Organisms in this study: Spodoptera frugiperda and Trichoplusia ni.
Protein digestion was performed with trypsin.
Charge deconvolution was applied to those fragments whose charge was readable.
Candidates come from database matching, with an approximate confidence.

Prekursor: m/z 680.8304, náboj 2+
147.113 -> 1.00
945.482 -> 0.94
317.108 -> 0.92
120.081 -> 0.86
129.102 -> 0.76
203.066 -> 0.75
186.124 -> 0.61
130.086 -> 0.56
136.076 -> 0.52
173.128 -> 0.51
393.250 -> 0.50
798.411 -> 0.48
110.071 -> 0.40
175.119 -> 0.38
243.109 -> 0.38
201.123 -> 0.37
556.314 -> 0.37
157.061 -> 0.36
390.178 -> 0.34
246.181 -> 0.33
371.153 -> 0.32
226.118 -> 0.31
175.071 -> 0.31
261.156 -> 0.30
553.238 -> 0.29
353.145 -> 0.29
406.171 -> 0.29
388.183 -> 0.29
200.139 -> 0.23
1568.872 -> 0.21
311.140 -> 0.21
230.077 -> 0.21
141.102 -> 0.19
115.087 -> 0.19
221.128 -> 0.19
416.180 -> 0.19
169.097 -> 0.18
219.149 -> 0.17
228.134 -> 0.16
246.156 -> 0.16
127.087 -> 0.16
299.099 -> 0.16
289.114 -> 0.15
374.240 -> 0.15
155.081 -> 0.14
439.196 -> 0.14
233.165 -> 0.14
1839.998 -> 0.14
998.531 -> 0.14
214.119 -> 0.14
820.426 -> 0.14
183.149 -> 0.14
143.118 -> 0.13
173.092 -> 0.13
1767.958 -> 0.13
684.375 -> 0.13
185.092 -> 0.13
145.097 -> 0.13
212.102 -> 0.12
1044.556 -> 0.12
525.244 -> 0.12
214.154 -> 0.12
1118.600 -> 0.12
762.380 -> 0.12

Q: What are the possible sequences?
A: SDNVFNQYFVK
Confidence: very strong, 99%
Not ruled out: -

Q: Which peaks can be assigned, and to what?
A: immonium F 120.081, y1-H2O 129.102, y1-NH3 130.086, immonium Y 136.076, y1 147.113, a2 175.071, int NV-CO 186.124, b2 203.066, int NV 214.119, int DN 230.077, int NQ 243.109, y2 246.181, a3 289.114, b3-H2O 299.099, int YF 311.140, b3 317.108, a4 388.183, int FNQ 390.178, y3 393.250, int NQY 406.171, b4 416.180, int QYF 439.196, int FNQY 553.238, y4 556.314, y5 684.375, y6 798.411, y7 945.482, y8 1044.556